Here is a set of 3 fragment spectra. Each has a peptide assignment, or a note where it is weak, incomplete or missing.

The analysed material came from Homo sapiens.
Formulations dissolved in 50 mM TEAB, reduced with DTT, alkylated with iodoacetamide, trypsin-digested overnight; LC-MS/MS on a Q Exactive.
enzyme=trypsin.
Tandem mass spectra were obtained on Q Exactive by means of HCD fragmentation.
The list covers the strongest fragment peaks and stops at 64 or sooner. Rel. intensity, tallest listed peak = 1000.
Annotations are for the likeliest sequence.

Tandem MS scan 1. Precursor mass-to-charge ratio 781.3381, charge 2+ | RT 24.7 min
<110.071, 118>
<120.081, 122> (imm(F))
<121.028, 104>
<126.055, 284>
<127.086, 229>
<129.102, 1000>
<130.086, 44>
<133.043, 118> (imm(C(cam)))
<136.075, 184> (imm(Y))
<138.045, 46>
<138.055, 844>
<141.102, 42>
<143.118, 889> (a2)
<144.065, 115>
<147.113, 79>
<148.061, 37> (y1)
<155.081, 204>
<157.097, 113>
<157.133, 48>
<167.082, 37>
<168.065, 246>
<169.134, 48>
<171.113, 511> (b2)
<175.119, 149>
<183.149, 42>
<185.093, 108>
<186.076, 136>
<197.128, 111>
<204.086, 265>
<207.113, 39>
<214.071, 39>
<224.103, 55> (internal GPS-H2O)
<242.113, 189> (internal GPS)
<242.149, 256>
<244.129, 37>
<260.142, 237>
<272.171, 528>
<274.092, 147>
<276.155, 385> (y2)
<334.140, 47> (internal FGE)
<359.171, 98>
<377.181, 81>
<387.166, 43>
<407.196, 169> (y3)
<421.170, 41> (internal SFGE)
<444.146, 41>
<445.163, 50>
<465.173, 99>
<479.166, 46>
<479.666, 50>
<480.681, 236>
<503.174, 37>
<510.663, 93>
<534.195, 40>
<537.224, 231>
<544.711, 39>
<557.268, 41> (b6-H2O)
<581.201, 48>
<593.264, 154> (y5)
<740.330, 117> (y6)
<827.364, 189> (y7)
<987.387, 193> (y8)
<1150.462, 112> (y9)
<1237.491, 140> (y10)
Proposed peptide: GLGPSYC[+57.0215]SFGEMKE
Confidence in the match: 99%
Alternative assignments: none
PTMs: carbamidomethylation on C7; Formula: C67H100N16O23S2; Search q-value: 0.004; Protein match: Follitropin subunit beta (FSHB, P01225)

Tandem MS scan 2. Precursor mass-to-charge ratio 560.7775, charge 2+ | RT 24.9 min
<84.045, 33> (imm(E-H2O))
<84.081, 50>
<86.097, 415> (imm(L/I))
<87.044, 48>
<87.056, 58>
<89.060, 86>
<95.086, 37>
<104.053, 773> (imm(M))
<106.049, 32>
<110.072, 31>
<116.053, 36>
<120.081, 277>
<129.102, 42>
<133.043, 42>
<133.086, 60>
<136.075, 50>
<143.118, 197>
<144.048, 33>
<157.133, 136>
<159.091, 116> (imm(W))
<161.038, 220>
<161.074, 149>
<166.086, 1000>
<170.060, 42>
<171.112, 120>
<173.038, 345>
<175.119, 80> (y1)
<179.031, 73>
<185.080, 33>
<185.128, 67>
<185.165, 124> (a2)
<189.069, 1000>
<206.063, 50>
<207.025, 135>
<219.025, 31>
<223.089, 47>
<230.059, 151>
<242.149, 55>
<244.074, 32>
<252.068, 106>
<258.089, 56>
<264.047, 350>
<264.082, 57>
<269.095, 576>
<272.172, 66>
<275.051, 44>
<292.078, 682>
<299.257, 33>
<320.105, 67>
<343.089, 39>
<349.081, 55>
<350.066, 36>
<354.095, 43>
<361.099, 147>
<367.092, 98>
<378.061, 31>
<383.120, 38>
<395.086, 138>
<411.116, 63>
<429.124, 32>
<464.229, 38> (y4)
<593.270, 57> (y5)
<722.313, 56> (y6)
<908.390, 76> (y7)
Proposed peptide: LVWEEAMSR
Confidence in the match: 70%
Alternative assignments: none

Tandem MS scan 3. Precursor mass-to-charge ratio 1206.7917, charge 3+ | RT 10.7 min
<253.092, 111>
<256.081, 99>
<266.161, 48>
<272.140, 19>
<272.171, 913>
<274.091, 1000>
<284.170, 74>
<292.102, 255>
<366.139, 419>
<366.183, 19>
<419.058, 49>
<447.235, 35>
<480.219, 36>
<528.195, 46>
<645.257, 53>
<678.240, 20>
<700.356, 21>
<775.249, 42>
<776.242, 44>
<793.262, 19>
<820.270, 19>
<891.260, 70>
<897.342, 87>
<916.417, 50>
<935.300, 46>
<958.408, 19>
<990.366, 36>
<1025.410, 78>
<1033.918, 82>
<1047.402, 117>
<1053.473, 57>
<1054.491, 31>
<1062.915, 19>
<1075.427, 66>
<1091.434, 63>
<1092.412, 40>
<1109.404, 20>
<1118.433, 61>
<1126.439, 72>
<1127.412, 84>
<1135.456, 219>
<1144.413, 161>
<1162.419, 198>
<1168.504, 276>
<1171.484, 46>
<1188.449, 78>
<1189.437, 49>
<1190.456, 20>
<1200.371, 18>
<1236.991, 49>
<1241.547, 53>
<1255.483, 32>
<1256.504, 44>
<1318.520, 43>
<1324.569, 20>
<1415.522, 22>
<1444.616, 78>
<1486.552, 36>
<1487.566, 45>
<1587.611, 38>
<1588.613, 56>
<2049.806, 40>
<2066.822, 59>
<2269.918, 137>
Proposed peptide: no confident match